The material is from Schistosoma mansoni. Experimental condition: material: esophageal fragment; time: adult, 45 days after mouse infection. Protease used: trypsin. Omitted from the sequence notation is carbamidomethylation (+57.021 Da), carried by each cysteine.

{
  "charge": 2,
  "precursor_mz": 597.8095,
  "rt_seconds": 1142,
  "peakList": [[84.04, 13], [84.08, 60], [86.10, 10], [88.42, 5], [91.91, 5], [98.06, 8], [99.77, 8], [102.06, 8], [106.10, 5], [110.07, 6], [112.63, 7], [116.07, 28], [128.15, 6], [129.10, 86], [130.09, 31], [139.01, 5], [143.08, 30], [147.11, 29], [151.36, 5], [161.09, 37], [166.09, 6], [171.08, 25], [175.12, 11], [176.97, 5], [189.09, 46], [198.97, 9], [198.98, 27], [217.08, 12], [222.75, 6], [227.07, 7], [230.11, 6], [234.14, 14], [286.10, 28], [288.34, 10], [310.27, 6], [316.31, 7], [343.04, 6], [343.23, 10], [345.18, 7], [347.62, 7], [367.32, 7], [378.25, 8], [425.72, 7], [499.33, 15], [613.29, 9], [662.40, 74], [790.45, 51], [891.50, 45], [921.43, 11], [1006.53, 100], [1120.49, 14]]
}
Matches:
* STDTQYRPVK	99%
PTMs: none | Precursor mass error: +0.3 ppm | Intensity explained: 68% | Backbone bonds with an ion: 7 of 9 | Observed mass: 1193.604 Da | Order not shown by the fragments: S1-T2, P8-V9
Assignments: immonium Q-NH3 (84.04); immonium K-NH3 (84.08); y1-H2O (129.10); y1-NH3 (130.09); y1 (147.11); a2 (161.09); b2-H2O (171.08); b2 (189.09); TD internal (217.08); TQ internal (230.11); b3-H2O (286.10); y3 (343.23); y4 (499.33); y5 (662.40); y6 (790.45); y7 (891.50); y8 (1006.53)